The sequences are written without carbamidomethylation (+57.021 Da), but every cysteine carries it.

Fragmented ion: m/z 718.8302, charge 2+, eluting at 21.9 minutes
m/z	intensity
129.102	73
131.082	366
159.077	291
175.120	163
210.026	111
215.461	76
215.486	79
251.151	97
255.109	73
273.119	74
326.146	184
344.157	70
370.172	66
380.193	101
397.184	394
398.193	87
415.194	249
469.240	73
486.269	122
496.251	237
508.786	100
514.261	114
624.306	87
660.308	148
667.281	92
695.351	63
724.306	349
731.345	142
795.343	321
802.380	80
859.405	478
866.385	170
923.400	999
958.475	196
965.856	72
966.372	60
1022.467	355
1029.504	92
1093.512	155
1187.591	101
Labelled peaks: 175.120 (y1 +R); 667.281 (y7); 724.306 (y8 +G); 795.343 (y9 +A); 866.385 (y10 +A); 923.400 (y11 +G); 1022.467 (y12 +V); 1093.512 (y13 +A); 273.119 (b4); 344.157 (b5 +A); 415.194 (b6 +A); 514.261 (b7 +V); 660.308 (y8-CH4SO); 731.345 (y9-CH4SO); 802.380 (y10-CH4SO); 859.405 (y11-CH4SO); 958.475 (y12-CH4SO); 1029.504 (y13-CH4SO); 255.109 (b4-H2O); 326.146 (b5-H2O); 397.184 (b6-H2O); 496.251 (b7-H2O); 624.306 (b9-H2O); 695.351 (b10-H2O); 486.269 (a7); 131.082 (int GT-CO); 159.077 (int GT)
Putative peptide: GGGTAAVGAAGGSGGM(ox)SR (firm)
Modified residues: oxidation on M16; Chemical formula: C54H93N21O23S; Mass error: -1.1 ppm; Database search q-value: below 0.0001; Measured neutral mass: 1435.646 Da

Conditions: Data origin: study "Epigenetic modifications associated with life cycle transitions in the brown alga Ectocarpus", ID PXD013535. The sample originates from Ectocarpus siliculosus. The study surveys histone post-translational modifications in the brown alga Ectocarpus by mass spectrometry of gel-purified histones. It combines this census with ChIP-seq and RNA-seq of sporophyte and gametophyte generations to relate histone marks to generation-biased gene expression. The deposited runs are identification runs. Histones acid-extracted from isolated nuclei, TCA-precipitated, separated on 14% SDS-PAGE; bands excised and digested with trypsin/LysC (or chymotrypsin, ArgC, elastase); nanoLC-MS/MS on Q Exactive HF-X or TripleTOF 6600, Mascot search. Conditions of this sample: strain: Ec32; material: histones from isolated nuclei; extract: acid-extracted histones, SDS-PAGE gel band, protease digest. The digestion used trypsin. Acquisition details: instrument Q Exactive HF-X, fragmentation HCD.